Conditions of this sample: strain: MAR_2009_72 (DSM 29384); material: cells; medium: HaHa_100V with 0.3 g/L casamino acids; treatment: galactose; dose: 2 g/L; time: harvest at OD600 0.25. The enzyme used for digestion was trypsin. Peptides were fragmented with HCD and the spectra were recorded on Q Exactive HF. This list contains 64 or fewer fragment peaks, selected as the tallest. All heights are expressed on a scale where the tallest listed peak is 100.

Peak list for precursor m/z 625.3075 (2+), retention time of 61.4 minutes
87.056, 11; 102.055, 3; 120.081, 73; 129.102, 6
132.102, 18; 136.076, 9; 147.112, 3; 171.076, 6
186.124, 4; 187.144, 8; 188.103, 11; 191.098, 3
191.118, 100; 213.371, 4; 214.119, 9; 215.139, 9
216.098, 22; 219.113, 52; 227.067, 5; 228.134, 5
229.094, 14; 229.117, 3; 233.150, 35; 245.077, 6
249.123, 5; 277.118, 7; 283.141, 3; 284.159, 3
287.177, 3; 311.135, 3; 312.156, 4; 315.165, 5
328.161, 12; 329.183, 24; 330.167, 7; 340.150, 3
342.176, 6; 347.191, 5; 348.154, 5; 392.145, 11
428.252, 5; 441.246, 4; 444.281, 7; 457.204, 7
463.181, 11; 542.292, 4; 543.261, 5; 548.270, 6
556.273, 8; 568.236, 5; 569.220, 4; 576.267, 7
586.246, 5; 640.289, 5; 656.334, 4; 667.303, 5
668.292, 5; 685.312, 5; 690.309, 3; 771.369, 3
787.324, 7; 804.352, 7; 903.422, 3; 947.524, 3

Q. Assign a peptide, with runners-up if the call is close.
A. AFEDLNNVNTL (99%)

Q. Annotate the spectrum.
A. y1 +L 132.102 | y2 +T 233.150 | y3 +N 347.191 | b2 +AF 219.113 | b3 +E 348.154 | b4 +D 463.181 | b5 +L 576.267 | b6 +N 690.309 | b7 +N 804.352 | b8 +V 903.422 | y2-H2O 215.139 | y3-H2O 329.183 | y3-NH3 330.167 | y4-H2O 428.252 | y5-H2O 542.292 | y6-H2O 656.334 | b7-NH3 787.324 | a2 191.118 | a5 548.270 | int. NV-CO 186.124 | int. NT-CO 188.103 | int. NV 214.119 | int. NT 216.098 | int. ED-H2O 227.067 | int. LN 228.134 | int. NN 229.094 | int. DL 229.117 | int. ED 245.077 | int. FE-CO 249.123 | int. FE 277.118 | int. VNT 315.165 | int. NNV 328.161 | int. LNN 342.176 | int. FED 392.145 | int. LNNV 441.246 | int. DLNN 457.204 | Imm-N 87.056 | Imm-E 102.055 | Imm-F 120.081